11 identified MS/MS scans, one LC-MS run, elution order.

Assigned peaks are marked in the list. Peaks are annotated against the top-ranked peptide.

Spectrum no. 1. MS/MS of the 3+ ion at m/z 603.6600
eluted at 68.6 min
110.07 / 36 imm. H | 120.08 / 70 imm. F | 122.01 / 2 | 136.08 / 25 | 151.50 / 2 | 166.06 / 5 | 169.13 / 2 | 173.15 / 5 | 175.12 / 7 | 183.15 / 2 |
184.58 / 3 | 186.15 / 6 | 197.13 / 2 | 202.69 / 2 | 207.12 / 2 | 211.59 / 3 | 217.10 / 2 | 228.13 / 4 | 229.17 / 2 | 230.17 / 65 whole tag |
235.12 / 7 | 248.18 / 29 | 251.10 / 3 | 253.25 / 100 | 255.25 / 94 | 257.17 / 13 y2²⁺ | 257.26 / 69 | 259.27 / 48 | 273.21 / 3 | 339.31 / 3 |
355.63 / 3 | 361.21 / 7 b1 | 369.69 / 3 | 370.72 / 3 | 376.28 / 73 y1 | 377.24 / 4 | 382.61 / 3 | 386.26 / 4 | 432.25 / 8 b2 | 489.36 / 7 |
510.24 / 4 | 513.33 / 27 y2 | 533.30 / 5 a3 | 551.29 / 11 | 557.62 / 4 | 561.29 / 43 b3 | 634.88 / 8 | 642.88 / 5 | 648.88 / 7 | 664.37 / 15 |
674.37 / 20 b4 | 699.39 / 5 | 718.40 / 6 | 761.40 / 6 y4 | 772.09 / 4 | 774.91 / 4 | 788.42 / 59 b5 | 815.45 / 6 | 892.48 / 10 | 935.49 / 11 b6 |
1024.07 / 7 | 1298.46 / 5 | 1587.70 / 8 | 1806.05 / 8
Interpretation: [+229.1629]-MAEINFLC[+45.9877]VHK[+229.1629]
ID confidence: 0.90
Could also be: n/a

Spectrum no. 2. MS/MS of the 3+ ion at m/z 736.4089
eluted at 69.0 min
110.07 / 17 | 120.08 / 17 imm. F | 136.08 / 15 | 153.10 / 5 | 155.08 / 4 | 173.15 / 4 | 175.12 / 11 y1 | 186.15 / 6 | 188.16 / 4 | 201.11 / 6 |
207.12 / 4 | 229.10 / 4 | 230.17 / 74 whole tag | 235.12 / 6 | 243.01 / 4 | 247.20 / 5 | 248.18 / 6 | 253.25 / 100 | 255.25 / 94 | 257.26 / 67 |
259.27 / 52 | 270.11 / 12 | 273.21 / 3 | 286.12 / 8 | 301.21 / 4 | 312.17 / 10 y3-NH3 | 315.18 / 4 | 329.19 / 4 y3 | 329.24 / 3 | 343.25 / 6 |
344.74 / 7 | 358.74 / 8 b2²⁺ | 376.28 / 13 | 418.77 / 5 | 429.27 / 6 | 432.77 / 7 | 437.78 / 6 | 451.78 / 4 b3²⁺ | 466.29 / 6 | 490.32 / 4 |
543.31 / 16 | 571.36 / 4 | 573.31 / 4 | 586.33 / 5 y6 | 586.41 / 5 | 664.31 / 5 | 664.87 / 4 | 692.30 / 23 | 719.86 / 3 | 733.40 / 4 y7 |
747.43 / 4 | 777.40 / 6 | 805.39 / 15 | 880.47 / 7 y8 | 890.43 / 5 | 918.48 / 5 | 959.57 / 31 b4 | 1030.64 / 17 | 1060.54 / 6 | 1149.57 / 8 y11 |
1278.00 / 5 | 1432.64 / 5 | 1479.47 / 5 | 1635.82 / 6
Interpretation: [TMT6plex]-K[TMT6plex]EWGVPGDFFGSLPGR
ID confidence: 0.90
Could also be: n/a
Error: +4.9 ppm
Cleavages seen: 9 of 15
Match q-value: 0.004
Order not shown by the fragments: K1-E2, P6-D8, G11-L13, P14-G15

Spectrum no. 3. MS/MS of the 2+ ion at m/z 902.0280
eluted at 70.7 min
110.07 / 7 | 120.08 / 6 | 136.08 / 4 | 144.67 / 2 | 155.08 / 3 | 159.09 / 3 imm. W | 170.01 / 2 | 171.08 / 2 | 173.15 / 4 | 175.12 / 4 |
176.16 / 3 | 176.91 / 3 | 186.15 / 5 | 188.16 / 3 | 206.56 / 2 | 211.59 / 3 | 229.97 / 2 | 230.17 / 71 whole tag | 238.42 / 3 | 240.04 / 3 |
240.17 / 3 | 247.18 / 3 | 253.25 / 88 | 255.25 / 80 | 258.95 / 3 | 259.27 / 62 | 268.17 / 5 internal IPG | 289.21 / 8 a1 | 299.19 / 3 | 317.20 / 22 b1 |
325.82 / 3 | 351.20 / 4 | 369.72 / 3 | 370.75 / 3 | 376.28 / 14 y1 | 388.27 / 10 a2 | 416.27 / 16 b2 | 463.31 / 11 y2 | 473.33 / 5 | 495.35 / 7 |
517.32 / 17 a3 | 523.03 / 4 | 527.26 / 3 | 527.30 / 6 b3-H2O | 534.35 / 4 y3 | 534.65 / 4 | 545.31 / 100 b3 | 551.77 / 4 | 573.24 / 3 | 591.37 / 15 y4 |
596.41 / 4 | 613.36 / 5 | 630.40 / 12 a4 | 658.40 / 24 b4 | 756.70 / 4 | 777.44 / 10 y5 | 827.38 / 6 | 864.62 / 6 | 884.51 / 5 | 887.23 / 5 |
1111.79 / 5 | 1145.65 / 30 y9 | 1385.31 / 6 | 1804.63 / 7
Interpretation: [TMT6plex]-SVEIPGLTWGASK[TMT6plex]
ID confidence: 0.99
Could also be: n/a
Error: +3.9 ppm
Cleavages seen: 9 of 12
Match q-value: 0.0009
Order not shown by the fragments: P5-T8

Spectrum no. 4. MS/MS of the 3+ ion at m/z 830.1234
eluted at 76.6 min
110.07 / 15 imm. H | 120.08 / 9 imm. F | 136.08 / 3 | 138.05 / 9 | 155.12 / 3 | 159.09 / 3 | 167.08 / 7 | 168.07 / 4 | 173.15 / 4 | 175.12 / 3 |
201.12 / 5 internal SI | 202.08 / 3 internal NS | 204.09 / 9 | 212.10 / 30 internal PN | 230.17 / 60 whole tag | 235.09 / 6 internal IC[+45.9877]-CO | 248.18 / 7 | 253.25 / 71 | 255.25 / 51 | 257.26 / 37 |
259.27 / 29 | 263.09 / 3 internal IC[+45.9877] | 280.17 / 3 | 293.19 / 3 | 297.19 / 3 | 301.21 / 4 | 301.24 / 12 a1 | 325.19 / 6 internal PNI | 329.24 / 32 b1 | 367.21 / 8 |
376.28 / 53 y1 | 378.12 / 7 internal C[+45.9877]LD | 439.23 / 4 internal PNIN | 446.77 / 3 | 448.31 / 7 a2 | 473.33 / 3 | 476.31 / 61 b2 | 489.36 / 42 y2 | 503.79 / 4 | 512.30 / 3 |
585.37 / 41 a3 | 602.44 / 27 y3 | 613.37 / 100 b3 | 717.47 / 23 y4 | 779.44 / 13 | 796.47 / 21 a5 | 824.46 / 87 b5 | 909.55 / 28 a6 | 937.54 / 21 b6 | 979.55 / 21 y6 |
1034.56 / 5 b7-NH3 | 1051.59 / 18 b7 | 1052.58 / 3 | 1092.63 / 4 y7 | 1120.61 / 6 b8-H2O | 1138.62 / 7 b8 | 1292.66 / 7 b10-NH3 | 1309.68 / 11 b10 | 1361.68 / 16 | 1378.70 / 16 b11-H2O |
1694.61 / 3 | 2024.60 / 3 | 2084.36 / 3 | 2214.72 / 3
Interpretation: [+229.1629]-VFHPNINSNGSIC[+45.9877]LDILK[+229.1629]
ID confidence: 0.90
Could also be: n/a

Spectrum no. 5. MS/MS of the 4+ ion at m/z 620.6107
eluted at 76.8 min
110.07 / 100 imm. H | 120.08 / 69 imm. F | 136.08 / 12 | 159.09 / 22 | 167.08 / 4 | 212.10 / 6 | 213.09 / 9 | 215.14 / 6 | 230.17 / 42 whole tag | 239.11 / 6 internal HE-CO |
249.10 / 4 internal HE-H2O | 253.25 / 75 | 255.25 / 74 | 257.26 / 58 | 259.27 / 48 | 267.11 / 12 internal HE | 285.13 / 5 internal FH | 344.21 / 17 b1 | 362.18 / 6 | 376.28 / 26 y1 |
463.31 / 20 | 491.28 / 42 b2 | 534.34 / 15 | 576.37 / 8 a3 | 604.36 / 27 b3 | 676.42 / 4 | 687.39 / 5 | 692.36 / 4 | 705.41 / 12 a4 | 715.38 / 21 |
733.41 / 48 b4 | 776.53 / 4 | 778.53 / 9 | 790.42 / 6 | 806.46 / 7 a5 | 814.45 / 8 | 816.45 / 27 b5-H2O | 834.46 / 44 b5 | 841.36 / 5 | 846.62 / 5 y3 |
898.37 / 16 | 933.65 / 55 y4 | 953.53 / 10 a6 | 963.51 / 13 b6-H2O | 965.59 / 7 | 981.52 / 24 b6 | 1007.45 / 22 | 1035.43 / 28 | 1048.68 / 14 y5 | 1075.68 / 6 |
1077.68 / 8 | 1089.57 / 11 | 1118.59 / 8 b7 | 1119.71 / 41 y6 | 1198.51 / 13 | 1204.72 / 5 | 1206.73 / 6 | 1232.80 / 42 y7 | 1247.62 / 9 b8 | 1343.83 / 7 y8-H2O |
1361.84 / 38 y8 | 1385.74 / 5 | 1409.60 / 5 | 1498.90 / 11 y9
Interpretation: [TMT6plex]-NFIETFHEIADSLK[TMT6plex]K[TMT6plex]
ID confidence: 0.99
Could also be: n/a
Error: +1.9 ppm
Cleavages seen: 13 of 14
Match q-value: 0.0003
Order not shown by the fragments: L13-K14

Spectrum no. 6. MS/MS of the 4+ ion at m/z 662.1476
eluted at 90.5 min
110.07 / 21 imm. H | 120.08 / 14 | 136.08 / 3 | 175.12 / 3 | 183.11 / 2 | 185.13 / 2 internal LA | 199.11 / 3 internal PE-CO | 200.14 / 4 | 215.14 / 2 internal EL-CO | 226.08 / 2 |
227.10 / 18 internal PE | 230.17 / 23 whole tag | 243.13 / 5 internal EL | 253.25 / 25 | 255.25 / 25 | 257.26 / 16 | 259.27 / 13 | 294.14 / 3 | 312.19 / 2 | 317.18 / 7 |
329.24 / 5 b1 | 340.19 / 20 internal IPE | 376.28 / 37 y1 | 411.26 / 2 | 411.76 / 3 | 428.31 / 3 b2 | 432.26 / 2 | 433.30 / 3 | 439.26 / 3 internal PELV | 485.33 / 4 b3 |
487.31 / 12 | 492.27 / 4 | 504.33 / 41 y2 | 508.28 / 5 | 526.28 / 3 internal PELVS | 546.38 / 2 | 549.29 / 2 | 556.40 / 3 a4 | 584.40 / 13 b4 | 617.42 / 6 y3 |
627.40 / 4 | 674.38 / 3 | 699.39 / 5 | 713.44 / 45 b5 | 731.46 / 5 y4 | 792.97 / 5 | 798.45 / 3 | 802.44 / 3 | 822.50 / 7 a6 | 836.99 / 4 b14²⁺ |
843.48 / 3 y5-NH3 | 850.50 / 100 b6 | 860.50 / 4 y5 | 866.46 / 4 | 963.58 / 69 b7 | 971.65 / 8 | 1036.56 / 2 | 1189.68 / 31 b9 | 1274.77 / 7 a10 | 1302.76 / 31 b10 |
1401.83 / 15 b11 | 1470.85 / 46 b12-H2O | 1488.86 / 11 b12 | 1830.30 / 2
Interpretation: [TMT6plex]-VVGVEHIPELVSLAIENIQK[TMT6plex]
ID confidence: 0.99
Could also be: n/a
Error: +1.6 ppm
Cleavages seen: 17 of 19
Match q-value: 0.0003
Order not shown by the fragments: P8-E9, L13-A14

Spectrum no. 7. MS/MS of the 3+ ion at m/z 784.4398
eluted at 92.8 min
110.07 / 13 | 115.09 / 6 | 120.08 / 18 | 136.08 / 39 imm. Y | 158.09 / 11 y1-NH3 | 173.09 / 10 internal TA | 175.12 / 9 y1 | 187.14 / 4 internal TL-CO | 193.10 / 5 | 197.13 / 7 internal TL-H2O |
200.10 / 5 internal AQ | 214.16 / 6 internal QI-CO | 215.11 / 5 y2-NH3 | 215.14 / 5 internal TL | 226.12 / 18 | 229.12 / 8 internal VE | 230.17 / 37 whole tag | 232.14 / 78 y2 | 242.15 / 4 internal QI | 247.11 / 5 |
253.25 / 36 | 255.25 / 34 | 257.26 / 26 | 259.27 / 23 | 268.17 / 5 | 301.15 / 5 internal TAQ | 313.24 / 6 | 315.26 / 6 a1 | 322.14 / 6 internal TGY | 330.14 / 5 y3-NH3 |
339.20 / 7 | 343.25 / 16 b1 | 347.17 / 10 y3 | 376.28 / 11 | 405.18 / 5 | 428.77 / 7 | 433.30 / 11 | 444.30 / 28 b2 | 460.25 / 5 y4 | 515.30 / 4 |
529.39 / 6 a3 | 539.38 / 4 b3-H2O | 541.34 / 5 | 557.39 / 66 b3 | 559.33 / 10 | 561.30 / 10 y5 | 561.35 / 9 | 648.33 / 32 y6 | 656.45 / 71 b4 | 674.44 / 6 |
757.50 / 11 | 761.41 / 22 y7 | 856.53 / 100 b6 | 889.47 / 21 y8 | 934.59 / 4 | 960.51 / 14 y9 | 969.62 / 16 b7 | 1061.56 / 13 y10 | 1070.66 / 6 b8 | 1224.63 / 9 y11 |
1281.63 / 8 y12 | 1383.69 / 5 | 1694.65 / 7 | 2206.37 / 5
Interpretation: [TMT6plex]-ITLVEALTGYTAQISTLDGR
ID confidence: 0.99
Could also be: n/a
Error: +1.2 ppm
Cleavages seen: 18 of 19
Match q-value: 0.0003
Order not shown by the fragments: E5-A6

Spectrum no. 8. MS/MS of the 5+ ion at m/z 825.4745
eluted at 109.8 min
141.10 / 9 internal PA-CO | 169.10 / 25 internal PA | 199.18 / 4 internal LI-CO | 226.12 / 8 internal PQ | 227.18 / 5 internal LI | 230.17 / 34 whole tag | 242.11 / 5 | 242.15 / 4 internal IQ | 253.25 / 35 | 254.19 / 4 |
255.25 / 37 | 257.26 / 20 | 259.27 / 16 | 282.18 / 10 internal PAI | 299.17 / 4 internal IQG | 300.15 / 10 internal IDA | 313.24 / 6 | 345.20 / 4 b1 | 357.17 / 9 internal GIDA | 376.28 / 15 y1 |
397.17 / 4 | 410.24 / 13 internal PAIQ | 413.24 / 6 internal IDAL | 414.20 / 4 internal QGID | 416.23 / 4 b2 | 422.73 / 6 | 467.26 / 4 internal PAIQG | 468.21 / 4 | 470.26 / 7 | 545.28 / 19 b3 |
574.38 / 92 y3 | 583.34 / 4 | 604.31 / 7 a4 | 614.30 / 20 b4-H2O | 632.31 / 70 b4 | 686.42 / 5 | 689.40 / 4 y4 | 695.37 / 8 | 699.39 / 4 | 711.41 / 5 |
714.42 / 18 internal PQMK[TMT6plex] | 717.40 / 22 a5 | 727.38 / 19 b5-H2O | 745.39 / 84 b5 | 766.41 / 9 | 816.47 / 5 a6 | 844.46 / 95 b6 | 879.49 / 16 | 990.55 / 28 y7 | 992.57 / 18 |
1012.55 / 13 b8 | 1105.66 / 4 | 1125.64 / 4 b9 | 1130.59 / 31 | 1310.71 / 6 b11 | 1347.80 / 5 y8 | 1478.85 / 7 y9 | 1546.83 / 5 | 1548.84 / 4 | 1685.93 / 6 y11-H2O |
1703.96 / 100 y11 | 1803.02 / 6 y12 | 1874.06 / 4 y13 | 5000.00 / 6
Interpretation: [TMT6plex]-DAESIVPAIQGIDALIILTSAVPQMK[TMT6plex]PGFDPTK[TMT6plex]
ID confidence: 0.99
Could also be: n/a
Error: +2.5 ppm
Cleavages seen: 18 of 32
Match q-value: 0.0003
Order not shown by the fragments: P7-A8, Q10-G11, I12-S20, P23-Q24, P27-F29, P31-T32

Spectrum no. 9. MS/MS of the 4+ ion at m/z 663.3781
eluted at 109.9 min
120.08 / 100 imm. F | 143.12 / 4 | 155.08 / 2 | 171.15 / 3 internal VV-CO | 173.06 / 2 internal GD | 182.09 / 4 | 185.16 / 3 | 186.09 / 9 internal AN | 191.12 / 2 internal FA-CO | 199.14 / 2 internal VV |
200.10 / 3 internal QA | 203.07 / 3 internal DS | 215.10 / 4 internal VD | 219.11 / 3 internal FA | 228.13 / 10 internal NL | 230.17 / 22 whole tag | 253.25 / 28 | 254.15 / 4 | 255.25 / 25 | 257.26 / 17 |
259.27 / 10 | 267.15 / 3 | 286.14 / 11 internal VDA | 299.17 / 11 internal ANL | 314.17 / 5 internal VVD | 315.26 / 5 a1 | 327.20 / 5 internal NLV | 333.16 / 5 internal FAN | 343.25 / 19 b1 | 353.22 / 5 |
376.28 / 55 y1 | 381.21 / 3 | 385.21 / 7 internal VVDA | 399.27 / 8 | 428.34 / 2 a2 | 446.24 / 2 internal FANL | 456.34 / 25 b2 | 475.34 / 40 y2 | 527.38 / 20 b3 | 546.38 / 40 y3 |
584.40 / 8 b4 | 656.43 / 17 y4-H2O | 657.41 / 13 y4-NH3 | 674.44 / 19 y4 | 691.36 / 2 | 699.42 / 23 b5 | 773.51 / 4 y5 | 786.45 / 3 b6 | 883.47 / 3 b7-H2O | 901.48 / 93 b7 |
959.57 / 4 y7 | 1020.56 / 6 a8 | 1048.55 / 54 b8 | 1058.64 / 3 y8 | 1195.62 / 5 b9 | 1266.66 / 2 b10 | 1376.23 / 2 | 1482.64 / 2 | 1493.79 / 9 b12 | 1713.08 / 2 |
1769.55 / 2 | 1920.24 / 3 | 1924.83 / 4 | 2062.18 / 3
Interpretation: [TMT6plex]-LIAGDSDFFANLVVDAVQAVK[TMT6plex]
ID confidence: 0.99
Could also be: n/a
Error: +1.9 ppm
Cleavages seen: 18 of 20
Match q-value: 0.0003
Order not shown by the fragments: N11-L12, D15-A16

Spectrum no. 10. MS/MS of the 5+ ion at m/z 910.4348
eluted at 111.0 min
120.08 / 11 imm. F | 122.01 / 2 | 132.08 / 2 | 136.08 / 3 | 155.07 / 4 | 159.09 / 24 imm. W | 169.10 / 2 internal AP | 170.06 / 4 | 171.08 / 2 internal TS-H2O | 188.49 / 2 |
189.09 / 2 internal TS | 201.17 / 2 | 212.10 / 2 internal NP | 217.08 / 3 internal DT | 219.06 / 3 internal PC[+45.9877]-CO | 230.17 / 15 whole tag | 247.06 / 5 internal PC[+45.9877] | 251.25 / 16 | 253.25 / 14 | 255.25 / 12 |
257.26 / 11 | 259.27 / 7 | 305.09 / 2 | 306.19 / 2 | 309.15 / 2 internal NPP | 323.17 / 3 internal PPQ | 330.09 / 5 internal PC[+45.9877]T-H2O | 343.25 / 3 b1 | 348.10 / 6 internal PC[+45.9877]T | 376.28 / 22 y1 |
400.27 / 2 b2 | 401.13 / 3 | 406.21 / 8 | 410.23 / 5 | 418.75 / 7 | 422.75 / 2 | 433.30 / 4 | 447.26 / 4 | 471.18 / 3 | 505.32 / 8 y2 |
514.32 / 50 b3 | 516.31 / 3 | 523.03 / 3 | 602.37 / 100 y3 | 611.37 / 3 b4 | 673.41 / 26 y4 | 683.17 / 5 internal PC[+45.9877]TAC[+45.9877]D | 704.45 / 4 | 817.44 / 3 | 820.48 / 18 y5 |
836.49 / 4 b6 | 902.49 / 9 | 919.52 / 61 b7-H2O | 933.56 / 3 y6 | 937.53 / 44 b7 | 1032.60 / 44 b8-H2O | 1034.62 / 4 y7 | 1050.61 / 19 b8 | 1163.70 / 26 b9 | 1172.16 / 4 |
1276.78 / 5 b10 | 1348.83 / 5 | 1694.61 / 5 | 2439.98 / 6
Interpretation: [+229.1629]-IGNPPQTLLLAMDTSNDAAWIPC[+45.9877]TAC[+45.9877]DGC[+45.9877]SSTLFAPEK[+229.1629]
ID confidence: 0.90
Could also be: n/a

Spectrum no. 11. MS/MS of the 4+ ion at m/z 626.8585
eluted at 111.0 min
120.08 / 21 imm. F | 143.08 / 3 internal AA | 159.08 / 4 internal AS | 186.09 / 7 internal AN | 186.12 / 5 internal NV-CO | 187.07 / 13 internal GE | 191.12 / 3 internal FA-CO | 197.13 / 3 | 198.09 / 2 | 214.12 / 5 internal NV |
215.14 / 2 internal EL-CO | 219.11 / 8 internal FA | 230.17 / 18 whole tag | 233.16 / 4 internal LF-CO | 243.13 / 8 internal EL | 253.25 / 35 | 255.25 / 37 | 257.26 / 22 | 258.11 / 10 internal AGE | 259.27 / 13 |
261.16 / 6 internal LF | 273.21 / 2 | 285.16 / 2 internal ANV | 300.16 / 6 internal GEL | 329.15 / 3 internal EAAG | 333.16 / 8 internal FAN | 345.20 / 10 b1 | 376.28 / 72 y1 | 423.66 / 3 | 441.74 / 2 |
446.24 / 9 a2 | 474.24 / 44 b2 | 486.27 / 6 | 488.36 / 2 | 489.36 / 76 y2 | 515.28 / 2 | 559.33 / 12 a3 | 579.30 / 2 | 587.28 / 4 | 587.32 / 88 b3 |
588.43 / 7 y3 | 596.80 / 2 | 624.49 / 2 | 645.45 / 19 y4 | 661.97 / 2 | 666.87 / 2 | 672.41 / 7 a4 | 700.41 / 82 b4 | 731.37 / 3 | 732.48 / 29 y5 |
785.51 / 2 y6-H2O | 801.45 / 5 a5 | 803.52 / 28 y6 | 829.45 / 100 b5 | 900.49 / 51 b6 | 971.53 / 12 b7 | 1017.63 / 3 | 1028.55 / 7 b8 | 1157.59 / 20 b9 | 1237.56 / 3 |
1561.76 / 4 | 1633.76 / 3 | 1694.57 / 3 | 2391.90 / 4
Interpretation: [TMT6plex]-DELLEAAGELFANVASGVLK[TMT6plex]
ID confidence: 0.99
Could also be: n/a
Error: +4.4 ppm
Cleavages seen: 15 of 19
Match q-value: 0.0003
Order not shown by the fragments: L10-V14

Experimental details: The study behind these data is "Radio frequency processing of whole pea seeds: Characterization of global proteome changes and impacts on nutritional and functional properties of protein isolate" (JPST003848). The sample material stems from Lathyrus oleraceus subsp. oleraceus. Proteins were cut into peptides with trypsin. Note that the instrument was Q Exactive.